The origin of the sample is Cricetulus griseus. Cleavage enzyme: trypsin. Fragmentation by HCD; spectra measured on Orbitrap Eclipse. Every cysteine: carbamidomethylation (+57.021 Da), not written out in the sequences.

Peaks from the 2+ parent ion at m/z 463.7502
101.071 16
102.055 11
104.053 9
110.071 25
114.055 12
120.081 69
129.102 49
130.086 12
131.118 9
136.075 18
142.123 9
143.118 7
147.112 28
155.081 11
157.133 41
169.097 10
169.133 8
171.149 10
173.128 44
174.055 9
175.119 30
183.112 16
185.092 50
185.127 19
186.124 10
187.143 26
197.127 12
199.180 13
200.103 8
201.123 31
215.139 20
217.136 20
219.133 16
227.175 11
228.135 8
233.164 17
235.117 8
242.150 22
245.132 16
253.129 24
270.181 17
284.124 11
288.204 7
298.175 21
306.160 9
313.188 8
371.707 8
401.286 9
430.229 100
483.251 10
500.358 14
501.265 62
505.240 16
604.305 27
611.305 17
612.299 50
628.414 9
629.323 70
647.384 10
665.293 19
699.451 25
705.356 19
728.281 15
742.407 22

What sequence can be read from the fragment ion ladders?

The precursor is at m/z 463.7502, its charge is 2+, and its neutral mass is 925.486 Da.

y-ion ladder, read starting at the C-terminus, from H2O plus a proton (19.018):
y1 147.112: +128.094 = K
y(n) 430.229: +283.117 = possibly P + W (order not shown)
y(n) 501.265: +71.036 = A
y(n) 629.323: +128.058 = Q
y(n) 742.407: +113.084 = L/I
End of the y ladder to MH+: 184.09 = possibly P + S (order not shown)

Reading from the N-terminal end, the b series starts at a proton (1.007):
b1 114.055: +113.048 = A with the terminal +42.01
b2 185.092: +71.037 = A
b3 298.175: +113.083 = L/I

These singly charged ions give only part of the sequence: [Acetyl]-AALQA[gap 283.117]K. I and L are not distinguished.

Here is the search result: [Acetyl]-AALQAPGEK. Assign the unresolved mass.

Gap 283.117 -> PGE (283.117)
The whole peptide comes to 925.487 Da, against 925.486 measured.

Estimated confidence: 0.99
Assigned peaks:
147.112 y(1)
430.229 y(4)
501.265 y(5)
629.323 y(6)
742.407 y(7)
371.707 y(7) 2+
114.055 b(1)
185.092 b(2)
298.175 b(3)
129.102 y(1)-H2O
130.086 y(1)-NH3
483.251 y(5)-H2O
612.299 y(6)-NH3
306.160 y(6)-H2O 2+
270.181 a(3)
284.124 internal PGE
313.188 internal ALQ
101.071 imm Q
102.055 imm E